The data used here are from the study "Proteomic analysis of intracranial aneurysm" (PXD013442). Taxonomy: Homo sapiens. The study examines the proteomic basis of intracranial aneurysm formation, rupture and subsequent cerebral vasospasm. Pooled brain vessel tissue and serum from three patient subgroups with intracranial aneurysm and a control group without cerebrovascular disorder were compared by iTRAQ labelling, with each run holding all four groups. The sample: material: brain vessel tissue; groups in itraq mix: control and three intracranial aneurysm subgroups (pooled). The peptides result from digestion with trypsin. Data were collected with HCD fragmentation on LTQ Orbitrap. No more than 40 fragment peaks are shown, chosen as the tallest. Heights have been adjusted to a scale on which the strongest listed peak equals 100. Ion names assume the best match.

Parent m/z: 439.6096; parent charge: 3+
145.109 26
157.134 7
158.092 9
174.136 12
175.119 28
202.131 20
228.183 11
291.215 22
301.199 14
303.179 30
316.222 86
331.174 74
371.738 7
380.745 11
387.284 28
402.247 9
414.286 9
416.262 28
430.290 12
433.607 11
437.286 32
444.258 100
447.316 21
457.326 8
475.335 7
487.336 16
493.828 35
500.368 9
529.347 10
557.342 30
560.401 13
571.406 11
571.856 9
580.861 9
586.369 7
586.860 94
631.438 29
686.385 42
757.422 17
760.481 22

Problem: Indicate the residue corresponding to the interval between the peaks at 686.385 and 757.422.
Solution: The spacing of 71.037 matches alanine (A), whose residue mass is 71.037.

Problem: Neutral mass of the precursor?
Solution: It comes to 1315.807 Da, via (m/z − 1.00728) × 3.

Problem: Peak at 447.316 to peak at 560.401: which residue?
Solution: A difference of 113.085 is observed; it matches leucine or isoleucine (L/I), residue mass 113.084.

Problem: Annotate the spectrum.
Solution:
mz,ion
444.26,b3+
316.22,y4++
331.17,b2+
686.39,b5+
493.83,y7++
437.29,y6++
557.34,b4+
303.18,a2+
631.44,y4+
416.26,a3+
175.12,y1+
145.11,intact tag
760.48,y5+
447.32,y2+
202.13,b1+
757.42,b6+
560.40,y3+
430.29,y2-NH3+
174.14,a1+
380.75,y5++
433.61,parent-H2O+++
529.35,a4+
571.86,b8++
158.09,y1-NH3+
457.33,int. AIK[iTRAQ4plex]
586.37,int. EAIK[iTRAQ4plex]
371.74,y5-H2O++

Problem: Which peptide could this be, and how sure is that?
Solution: [iTRAQ4plex]-GELLEAIK[iTRAQ4plex]R [confident, 99%]

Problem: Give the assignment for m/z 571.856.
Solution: The ion at m/z 571.856 is b8++, corresponding to the first 8 residues (GELLEAIK), charge 2+.

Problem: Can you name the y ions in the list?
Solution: y1, y2, y3, y4, y5, y6 and y7.